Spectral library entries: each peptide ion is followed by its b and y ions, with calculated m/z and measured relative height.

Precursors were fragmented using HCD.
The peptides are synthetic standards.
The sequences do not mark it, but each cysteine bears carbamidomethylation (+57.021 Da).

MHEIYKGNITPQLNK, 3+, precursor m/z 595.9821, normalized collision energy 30
147.1128	16	y(1)
261.1557	20	y(2)
269.1067	100	b(2)
300.1792	9	y(5)++
350.7030	2	y(6)++
374.2398	11	y(3)
398.1493	33	b(3)
487.2317	9	b(8)++
502.2984	3	y(4)
511.2333	14	b(4)
543.7737	3	b(9)++
556.8248	13	y(10)++
594.2975	12	b(10)++
599.3511	80	y(5)
638.3564	15	y(11)++
674.2966	15	b(5)
694.8984	16	y(12)++
700.3988	40	y(6)
706.8532	13	b(12)++
759.4197	65	y(13)++
802.3916	2	b(6)
813.4828	9	y(7)
827.9492	21	y(14)++
859.4131	2	b(7)
927.5258	4	y(8)
973.4560	4	b(8)
984.5472	22	y(9)
1086.5400	4	b(9)
1187.5878	8	b(10)

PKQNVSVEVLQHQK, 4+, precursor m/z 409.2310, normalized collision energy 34
147.1128	90	y(1)
226.1550	45	b(2)
275.1714	29	y(2)
284.1661	21	b(5)++
327.1901	18	y(5)++
354.2136	32	b(3)
376.7243	32	y(6)++
377.2163	12	b(7)++
412.2303	100	y(3)
441.2456	33	y(7)++
490.7798	22	y(8)++
491.2718	14	b(9)++
534.2958	18	y(9)++
540.2889	48	y(4)
567.3250	16	b(5)
653.3729	79	y(5)
654.3569	45	b(6)
752.4413	49	y(6)
753.4254	32	b(7)
881.4839	49	y(7)
882.4680	35	b(8)

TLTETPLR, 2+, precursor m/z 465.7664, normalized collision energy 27
175.1190	3	y(1)
215.1390	22	b(2)
243.6554	1	y(4)++
288.2030	1	y(2)
316.1867	3	b(3)
358.7005	2	y(6)++
385.2558	9	y(3)
415.2425	1	y(7)++
445.2293	1	b(4)
486.3035	21	y(4)
546.2770	1	b(5)
615.3461	16	y(5)
716.3937	100	y(6)
829.4778	2	y(7)